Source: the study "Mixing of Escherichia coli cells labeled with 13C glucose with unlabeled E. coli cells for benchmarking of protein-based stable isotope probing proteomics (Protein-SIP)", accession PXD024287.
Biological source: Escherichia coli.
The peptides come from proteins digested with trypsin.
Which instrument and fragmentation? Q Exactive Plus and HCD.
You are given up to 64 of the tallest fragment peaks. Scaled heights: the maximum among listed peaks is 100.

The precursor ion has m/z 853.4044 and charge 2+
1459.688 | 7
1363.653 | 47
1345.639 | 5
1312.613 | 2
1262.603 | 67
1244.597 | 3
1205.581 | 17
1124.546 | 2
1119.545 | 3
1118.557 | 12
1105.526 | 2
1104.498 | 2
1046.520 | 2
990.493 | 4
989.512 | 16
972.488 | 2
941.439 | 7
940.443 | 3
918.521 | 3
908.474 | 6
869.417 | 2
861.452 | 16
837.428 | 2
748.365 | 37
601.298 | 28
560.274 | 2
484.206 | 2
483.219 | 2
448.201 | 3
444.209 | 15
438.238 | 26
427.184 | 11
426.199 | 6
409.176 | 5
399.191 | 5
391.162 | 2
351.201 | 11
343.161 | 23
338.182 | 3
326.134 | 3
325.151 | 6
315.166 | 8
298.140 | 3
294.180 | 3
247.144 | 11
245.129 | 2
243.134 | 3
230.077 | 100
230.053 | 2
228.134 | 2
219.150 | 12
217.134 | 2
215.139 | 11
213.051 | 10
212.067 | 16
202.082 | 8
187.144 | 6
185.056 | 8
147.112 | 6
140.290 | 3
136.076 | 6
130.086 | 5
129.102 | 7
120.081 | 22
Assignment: DNLTGSEQIFYSGFK [99%]
Monoisotopic mass: 1704.7995 Da; Backbone bonds with an ion: 13 of 14; Species: Escherichia coli; Measured neutral mass: 1704.794 Da; Order not shown by the fragments: D1-N2
Fragment annotation:
imm F	120.08
y1-H2O	129.10
y1-NH3	130.09
imm Y	136.08
y1	147.11
internal-LT-CO	187.14
a2	202.08
b2-H2O	212.07
b2-NH3	213.05
internal-LT	215.14
internal-NL	228.13
b2	230.08
y2	294.18
a3	315.17
b3-H2O	325.15
b3-NH3	326.13
b3	343.16
y3	351.20
b4-H2O	426.20
b4-NH3	427.18
y4	438.24
b4	444.21
b5-H2O	483.22
b5-NH3	484.21
y5	601.30
y6	748.37
y7	861.45
b9-H2O	940.44
y8-NH3	972.49
y8	989.51
b10	1105.53
y9	1118.56
y10	1205.58
y11-H2O	1244.60
y11	1262.60
y12-H2O	1345.64
y12	1363.65